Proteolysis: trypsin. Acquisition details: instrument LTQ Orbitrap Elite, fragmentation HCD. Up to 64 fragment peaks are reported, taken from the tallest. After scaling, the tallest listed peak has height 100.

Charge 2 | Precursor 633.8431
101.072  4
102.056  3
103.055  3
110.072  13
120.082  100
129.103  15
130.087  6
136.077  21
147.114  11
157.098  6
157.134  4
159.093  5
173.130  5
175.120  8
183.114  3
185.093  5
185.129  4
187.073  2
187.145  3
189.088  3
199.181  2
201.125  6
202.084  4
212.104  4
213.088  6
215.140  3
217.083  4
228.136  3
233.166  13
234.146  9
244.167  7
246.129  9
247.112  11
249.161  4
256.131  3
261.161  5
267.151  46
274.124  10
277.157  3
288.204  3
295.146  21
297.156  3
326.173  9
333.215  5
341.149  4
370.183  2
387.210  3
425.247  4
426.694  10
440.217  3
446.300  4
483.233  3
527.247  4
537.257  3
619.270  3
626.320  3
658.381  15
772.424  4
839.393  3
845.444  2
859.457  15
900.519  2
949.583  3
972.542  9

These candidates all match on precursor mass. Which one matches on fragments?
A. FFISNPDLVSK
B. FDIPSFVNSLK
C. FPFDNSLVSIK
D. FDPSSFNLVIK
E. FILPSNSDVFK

A
Matching the b and y ions to the spectrum gives 9 for A, 1 for B, 2 for C, 1 for D and 2 for E.

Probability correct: 99%
Annotation:
| m/z | ion |
|---|---|
| 120.082 | F immonium |
| 129.103 | y1-H2O+ |
| 130.087 | y1-NH3+ |
| 147.114 | y1+ |
| 173.130 | IS-CO internal |
| 183.114 | IS-H2O internal |
| 185.093 | PD-CO internal |
| 201.125 | IS internal |
| 202.084 | SN internal |
| 212.104 | NP internal |
| 213.088 | PD internal |
| 233.166 | FI-CO internal |
| 234.146 | y2+ |
| 261.161 | FI internal |
| 267.151 | a2+ |
| 295.146 | b2+ |
| 326.173 | PDL internal |
| 333.215 | y3+ |
| 440.217 | NPDL internal |
| 446.300 | y4+ |
| 658.381 | y6+ |
| 772.424 | y7+ |
| 859.457 | y8+ |
| 972.542 | y9+ |